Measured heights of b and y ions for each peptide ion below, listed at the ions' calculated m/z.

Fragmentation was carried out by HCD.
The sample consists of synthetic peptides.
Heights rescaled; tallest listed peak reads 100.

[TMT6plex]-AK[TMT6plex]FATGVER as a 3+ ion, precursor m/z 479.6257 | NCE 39
175.119 92 y1
301.207 11 b1
304.162 3 y2
329.736 13 b2(2+)
403.270 15 b3(2+)
438.789 22 b4(2+)
460.251 9 y4
489.313 21 b5(2+)
517.824 100 b6(2+)
561.299 10 y5
567.358 35 b7(2+)
568.835 13 y8(2+)
631.879 36 b8(2+)
779.405 11 y7
1034.640 1 b6

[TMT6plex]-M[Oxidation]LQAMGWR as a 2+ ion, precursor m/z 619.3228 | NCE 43
175.119 100 y1
361.198 9 y2
377.206 13 b1
418.220 13 y3
490.290 7 b2
549.260 10 y4
618.348 5 b3
620.297 16 y5
689.385 6 b4
748.356 13 y6
820.426 1 b5
861.440 23 y7
877.447 3 b6

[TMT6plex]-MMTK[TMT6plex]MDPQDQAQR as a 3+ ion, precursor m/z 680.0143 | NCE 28
175.119 13 y1
303.178 2 y2
361.211 8 b1
374.215 2 y3
475.782 6 b4(2+)
492.251 5 b2
502.273 28 y4
541.302 6 b5(2+)
593.299 3 b3
598.816 100 b6(2+)
617.300 3 y5
711.371 3 b8(2+)
745.359 1 y6
768.885 14 b9(2+)
773.896 2 y11(2+)
832.914 4 b10(2+)
839.416 3 y12(2+)
842.411 88 y7
868.433 3 b11(2+)
932.462 3 b12(2+)
957.438 2 y8
1088.479 2 y9
1196.624 2 b6

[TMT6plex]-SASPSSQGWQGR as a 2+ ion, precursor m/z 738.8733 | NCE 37
175.119 40 y1
232.140 16 y2
317.202 64 b1
360.199 9 y3
388.239 66 b2
475.271 94 b3
501.741 4 y9(2+)
546.278 6 y4
603.300 19 y5
659.356 27 b5
731.358 12 y6
746.388 24 b6
818.390 14 y7
874.447 33 b7
905.422 12 y8
931.468 70 b8
1002.475 100 y9
1089.507 68 y10
1117.548 20 b9
1160.544 44 y11
1245.606 8 b10

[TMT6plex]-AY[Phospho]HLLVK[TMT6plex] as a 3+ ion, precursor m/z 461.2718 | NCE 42
301.207 35 b1
341.152 100 b3(2+)
376.276 81 y1
397.694 9 b4(2+)
475.344 78 y2
544.237 50 b2
588.428 47 y3
681.296 66 b3
701.512 8 y4
794.380 3 b4

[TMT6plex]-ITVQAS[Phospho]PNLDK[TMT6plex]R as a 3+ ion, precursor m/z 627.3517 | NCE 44
175.119 81 y1
266.692 100 y2(2+)
324.206 4 y3(2+)
343.254 51 b1
380.748 4 y4(2+)
444.302 72 b2
486.295 26 y6(2+)
532.377 42 y2
543.370 45 b3
647.404 3 y3
671.429 31 b4
742.466 9 b5
971.584 6 y6

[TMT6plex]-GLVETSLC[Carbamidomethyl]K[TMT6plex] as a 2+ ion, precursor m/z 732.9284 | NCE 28
287.192 33 b1
376.276 55 y1
400.276 85 b2
499.344 98 b3
536.306 66 y2
628.387 100 b4
649.390 43 y3
729.434 47 b5
736.422 57 y4
816.466 33 b6
837.470 94 y5
929.551 33 b7
966.513 97 y6
1065.581 66 y7
1089.581 16 b8
1178.665 14 y8

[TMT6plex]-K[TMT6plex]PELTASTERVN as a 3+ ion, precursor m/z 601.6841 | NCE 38
133.061 77 y1
232.129 5 y2
294.218 100 b1(2+)
388.230 18 y3
407.265 95 b3(2+)
463.807 50 b4(2+)
514.331 85 b5(2+)
549.850 35 b6(2+)
587.428 48 b1
593.366 38 b7(2+)
643.890 22 b8(2+)
705.353 30 y6
708.411 45 b9(2+)
776.390 25 y7
877.437 25 y8
990.521 12 y9
1216.617 50 y11

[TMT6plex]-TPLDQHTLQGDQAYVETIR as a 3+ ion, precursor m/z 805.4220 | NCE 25
175.119 15 y1
288.203 2 y2
331.218 15 b1
389.251 11 y3
461.253 41 b6(2+)
490.264 8 y8(2+)
511.777 100 b7(2+)
518.293 12 y4
541.355 3 b3
568.319 39 b8(2+)
576.288 2 y10(2+)
617.362 12 y5
632.348 75 b9(2+)
640.318 6 y11(2+)
656.382 76 b4
660.859 16 b10(2+)
696.859 4 y12(2+)
718.373 36 b11(2+)
747.383 5 y13(2+)
780.425 22 y6
782.402 26 b12(2+)
784.440 53 b5
815.913 10 y14(2+)
817.920 27 b13(2+)
851.462 18 y7
879.942 28 y15(2+)
899.452 15 b14(2+)
921.499 14 b6
948.986 8 b15(2+)
979.521 27 y8
1013.508 8 b16(2+)
1022.547 4 b7
1042.524 11 y18(2+)
1064.031 3 b17(2+)
1094.548 16 y9
1120.573 3 b18(2+)
1135.631 4 b8
1151.569 68 y10
1279.628 47 y11
1392.712 33 y12
1493.759 17 y13

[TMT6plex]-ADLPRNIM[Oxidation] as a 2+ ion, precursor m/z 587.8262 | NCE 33
166.053 17 y1
279.137 6 y2
301.207 11 b1
391.740 22 b5(2+)
416.234 100 b2
448.761 28 b6(2+)
505.303 39 b7(2+)
529.318 39 b3
646.334 6 y5
759.418 28 y6

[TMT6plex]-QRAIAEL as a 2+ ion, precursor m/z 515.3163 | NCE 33
132.102 13 y1
261.145 4 y2
332.182 3 y3
349.729 11 b4(2+)
358.229 3 b1
385.248 22 b5(2+)
449.769 100 b6(2+)
514.330 4 b2
672.404 4 y6
698.451 4 b4

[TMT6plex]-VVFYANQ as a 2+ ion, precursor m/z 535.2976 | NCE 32
147.076 44 y1
261.119 24 y2
329.239 17 b1
332.156 2 y3
428.307 31 b2
575.375 100 b3
738.439 83 b4
809.476 45 b5
923.519 18 b6